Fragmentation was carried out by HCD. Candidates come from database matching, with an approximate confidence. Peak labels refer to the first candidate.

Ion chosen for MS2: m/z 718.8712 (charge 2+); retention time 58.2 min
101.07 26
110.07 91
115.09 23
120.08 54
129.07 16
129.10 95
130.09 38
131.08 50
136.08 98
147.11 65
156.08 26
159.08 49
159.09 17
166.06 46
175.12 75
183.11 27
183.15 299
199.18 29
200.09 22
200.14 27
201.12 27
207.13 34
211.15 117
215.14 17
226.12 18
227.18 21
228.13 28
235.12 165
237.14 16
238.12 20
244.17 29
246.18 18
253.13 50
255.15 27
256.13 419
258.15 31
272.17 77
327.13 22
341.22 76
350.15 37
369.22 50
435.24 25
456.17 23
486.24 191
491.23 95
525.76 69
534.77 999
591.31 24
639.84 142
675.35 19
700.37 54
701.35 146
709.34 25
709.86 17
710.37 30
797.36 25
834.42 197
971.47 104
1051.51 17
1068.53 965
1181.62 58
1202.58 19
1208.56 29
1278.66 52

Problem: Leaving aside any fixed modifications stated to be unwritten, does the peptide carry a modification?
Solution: No, none.

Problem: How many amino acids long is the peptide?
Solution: A total of 13 residues.

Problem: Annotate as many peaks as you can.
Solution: y1 at 175.12 | y2 at 272.17 | y3 at 435.24 | y7 at 834.42 | y8 at 971.47 | y8++ at 486.24 | y9 at 1068.53 | y9++ at 534.77 | y10 at 1181.62 | y10++ at 591.31 | y11 at 1278.66 | y11++ at 639.84 | y12++ at 675.35 | b2 at 159.08 | b3 at 256.13 | b4 at 369.22 | y2-NH3 at 255.15 | y9-NH3 at 1051.51 | y9-H2O++ at 525.76 | b3-H2O at 238.12 | a2 at 131.08 | a3 at 228.13 | a4 at 341.22 | p-H2O++ at 709.86 | PI-CO internal at 183.15 | PH-CO internal at 207.13 | PI internal at 211.15 | PH internal at 235.12 | PHD internal at 350.15 | imm. H at 110.07 | imm. Y at 136.08

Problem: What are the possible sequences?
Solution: SAPIPHDGNLYPR [high]

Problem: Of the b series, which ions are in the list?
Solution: b2, b3 and b4.